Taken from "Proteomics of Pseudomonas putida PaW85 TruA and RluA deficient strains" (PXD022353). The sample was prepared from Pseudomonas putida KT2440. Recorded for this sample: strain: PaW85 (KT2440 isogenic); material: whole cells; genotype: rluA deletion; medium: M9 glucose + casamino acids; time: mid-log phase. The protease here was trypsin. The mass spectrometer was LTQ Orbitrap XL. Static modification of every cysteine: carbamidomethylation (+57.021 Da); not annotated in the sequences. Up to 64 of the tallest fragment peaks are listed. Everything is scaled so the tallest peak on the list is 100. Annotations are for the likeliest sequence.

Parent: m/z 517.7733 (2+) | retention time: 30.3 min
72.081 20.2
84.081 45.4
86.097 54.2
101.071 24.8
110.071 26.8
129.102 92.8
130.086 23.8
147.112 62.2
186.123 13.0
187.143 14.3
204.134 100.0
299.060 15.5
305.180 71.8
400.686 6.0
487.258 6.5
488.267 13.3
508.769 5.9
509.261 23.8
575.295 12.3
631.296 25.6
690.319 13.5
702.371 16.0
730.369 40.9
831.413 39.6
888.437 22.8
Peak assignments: 72.081 imm. V, 84.081 imm. K-NH3, 101.071 imm. Q, 129.102 y1-H2O, 130.086 y1-NH3, 147.112 y1, 186.123 y2-H2O, 204.134 y2, 305.180 y3, 508.769 prec-H2O++, 509.261 prec-NH3++, 631.296 b5, 702.371 a6, 730.369 b6, 831.413 b7, 888.437 b8
Peptide: SRVCQVTGK
Estimated confidence: confident
Competing matches: none
Share of listed intensity explained: 79%
Protein: Large ribosomal subunit protein bL28 (rpmB, Q88C99)
Location: 2-10
Protein's organism: Pseudomonas putida
Order not fixed by the main ion series: S1-Q5